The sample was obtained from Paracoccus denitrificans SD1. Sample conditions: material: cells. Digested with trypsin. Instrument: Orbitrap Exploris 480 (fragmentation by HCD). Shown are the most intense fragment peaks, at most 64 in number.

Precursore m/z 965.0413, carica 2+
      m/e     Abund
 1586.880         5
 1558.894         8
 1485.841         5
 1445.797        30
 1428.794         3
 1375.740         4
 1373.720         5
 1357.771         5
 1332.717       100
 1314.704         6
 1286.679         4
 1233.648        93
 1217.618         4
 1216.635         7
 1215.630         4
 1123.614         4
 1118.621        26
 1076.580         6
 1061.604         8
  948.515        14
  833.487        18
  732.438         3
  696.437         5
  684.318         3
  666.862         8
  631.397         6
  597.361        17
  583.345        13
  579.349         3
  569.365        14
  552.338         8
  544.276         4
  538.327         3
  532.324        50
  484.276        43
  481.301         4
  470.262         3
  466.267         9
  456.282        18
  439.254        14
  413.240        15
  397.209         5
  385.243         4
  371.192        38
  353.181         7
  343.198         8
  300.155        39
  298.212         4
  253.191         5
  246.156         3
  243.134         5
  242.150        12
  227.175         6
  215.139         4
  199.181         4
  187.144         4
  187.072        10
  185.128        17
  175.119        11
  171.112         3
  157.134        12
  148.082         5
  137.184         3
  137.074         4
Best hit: ALGELIVDGIDTTVPLFR (prob. 0.99)
Modifications: none
Error: +3.2 ppm
Share of listed intensity explained: 82%
Cleavages seen: 14 of 17
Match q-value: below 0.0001
Organism: Paracoccus denitrificans
Ion assignments: 1332.72 is y12, 1233.65 is y11, 532.32 is y4, 484.28 is b5, 300.16 is internal LGE, 371.19 is b4, 1445.80 is y13, 1118.62 is y10, 833.49 is y7, 456.28 is a5, 185.13 is b2, 597.36 is b6, 413.24 is internal LGEL, 569.37 is a6, 948.52 is y8, 242.15 is b3, 157.13 is a2, 175.12 is y1, 187.07 is internal GE, 466.27 is b5-H2O, 1061.60 is y9, 1558.89 is y14, 666.86 is y12²⁺, 343.20 is a4, 353.18 is b4-H2O, 227.18 is internal LI, 631.40 is y5, 1314.70 is y12-H2O, 243.13 is internal EL, 215.14 is internal EL-CO, 1215.63 is y11-H2O, 199.18 is internal LI-CO, 732.44 is y6, 579.35 is b6-H2O, 171.11 is internal LG